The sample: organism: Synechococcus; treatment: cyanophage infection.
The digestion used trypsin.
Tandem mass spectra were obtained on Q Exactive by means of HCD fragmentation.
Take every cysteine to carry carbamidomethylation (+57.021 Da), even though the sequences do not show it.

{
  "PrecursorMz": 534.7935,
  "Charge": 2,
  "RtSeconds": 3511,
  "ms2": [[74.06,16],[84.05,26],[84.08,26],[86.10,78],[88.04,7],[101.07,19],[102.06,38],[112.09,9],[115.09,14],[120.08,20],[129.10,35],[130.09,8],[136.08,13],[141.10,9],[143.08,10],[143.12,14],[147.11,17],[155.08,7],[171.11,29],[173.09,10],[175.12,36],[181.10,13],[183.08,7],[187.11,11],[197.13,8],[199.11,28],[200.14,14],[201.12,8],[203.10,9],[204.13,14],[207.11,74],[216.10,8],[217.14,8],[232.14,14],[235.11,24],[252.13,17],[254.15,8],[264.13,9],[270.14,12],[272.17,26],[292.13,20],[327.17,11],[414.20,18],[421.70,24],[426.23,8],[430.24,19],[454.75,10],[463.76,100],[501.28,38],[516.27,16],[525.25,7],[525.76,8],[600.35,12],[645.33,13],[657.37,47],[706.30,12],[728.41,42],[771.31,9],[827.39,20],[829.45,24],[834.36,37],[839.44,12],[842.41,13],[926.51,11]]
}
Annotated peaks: immonium T 74.06 | immonium R-NH3 112.09 | a(2) 115.09 | b(2) 143.08 | y(1) 175.12 | int(APT-H2O) 252.13 | int(APT) 270.14 | y(2) 272.17 | int(PTAG) 327.17 | int(PTAGV) 426.23 | y(4) 430.24 | y(10)-H2O 2+ 454.75 | y(10) 2+ 463.76 | y(5) 501.28 | y(6) 600.35 | y(7) 657.37 | y(8) 728.41 | y(9) 829.45 | y(10) 926.51
Best match: AAPTAGVAGTPR, firm
Mods: none; Calculated mass: 1067.5724 Da; Mass error: +0.1 ppm; Intensity explained: 36%; Backbone bonds with an ion: 9 of 11